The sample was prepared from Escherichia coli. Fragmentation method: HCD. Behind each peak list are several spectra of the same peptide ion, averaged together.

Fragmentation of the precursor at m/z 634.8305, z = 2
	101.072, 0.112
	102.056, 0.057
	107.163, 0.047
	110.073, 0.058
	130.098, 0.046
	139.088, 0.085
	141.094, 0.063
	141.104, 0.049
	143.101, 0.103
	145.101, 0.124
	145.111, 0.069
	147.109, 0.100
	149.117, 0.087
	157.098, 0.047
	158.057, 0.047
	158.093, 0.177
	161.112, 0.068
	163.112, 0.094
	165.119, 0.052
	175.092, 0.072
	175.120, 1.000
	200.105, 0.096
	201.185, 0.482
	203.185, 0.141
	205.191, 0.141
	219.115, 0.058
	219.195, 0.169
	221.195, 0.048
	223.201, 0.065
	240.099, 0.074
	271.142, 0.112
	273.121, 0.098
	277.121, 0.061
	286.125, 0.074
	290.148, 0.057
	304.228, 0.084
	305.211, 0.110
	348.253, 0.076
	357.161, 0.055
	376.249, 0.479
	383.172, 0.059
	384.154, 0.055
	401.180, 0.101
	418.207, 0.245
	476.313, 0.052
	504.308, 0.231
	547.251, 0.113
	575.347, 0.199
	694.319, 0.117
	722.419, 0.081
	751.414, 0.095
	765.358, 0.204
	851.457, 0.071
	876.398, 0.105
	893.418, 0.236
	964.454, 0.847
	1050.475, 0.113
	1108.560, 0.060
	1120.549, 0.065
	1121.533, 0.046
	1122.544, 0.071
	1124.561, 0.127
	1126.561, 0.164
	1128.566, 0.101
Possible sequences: {"[iTRAQ8plex]-AQAFEQDR": "99%"}
Mods: an iTRAQ 8-plex tag on the N-terminus
Formula: C47[13C]7H85N16[15N]O18
Share of listed intensity explained: 48%
Bonds covered: 7 of 7
Source protein: Chaperone protein Skp (skp, P0AEU7)
Position in protein: 98-105
Stretches of unproven order: none
Interpreted peaks: 175.120 -> y_1, 376.249 -> b_1, 418.207 -> y_3, 893.418 -> y_7, 504.308 -> b_2, 765.358 -> y_6, 575.347 -> b_3, 158.093 -> y_1-NH3, 694.319 -> y_5, 547.251 -> y_4, 101.072 -> Imm-Q, 305.211 -> intact tag, 876.398 -> y_7-NH3, 401.180 -> y_3-NH3, 273.121 -> y_2-NH3, 200.105 -> internal QA, 722.419 -> b_4, 348.253 -> a_1, 851.457 -> b_5, 277.121 -> internal FE, 219.115 -> internal AF, 290.148 -> y_2, 102.056 -> Imm-E, 476.313 -> a_2